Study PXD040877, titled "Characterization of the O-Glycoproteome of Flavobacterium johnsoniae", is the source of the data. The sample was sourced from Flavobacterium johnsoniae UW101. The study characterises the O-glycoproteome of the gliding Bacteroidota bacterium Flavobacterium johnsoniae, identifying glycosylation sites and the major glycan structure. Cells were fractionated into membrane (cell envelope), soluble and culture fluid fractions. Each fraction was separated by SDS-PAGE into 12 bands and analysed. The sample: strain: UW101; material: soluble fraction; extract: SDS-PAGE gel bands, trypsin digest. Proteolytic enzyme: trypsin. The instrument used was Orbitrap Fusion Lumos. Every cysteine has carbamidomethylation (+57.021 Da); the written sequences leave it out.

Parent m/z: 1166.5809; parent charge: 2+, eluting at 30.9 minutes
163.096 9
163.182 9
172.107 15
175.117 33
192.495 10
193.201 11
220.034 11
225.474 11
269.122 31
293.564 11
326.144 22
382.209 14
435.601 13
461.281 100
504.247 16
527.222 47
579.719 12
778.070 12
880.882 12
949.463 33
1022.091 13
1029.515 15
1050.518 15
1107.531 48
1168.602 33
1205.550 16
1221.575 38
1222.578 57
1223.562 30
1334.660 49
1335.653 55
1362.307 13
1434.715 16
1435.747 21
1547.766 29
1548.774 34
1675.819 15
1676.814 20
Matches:
1. FAGPGNIQNVINGTGGSTAN(deam)GTKR (0.90)
PTMs: deamidation on N20
Molecular formula: C97H158N32O35
Error: -4.1 ppm
Share of listed intensity explained: 61%
Cleavages seen: 9 of 23
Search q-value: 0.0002
Protein match: Beta-1,3-glucanase-like protein (Fjoh_0200, A5FNI7)
Taxon: Flavobacterium johnsoniae
Fragment assignments:
* 175.117 = y1
* 269.122 = internal-PGN
* 326.144 = internal-GPGN
* 382.209 = internal-PGNI
* 461.281 = y4
* 527.222 = b6-NH3
* 949.463 = y10
* 1050.518 = y11
* 1107.531 = y12
* 1221.575 = y13
* 1334.660 = y14
* 1335.653 = y14 iso1
* 1547.766 = y16
* 1548.774 = y16 iso1
* 1675.819 = y17
* 1676.814 = y17 iso1